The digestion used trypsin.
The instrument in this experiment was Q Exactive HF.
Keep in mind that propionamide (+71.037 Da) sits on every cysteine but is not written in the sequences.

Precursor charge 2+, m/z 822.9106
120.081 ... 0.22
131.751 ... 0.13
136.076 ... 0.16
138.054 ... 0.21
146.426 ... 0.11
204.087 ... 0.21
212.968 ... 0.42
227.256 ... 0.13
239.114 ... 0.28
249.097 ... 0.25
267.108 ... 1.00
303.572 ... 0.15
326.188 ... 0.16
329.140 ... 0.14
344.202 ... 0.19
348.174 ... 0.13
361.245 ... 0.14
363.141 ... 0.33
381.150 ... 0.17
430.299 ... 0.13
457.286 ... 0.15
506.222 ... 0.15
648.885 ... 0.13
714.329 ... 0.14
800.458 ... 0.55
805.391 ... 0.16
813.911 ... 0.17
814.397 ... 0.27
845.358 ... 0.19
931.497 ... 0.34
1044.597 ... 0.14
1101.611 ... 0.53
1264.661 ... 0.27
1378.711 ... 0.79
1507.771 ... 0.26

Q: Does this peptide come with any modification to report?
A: No, nothing to report.

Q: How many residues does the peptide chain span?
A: Length: 14 residues.

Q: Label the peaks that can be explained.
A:
136.076: imm(Y)
239.114: a2
249.097: b2-H2O
267.108: b2
363.141: b3-H2O
381.150: b3
714.329: b6
800.458: y7
813.911: precursor-H2O^2
814.397: precursor-NH3^2
845.358: b7
931.497: y8
1044.597: y9
1101.611: y10
1264.661: y11
1378.711: y12
1507.771: y13

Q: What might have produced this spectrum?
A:
1) HENYGLMPLNSTLR | 0.99

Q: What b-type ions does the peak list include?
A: b2, b3, b6 and b7.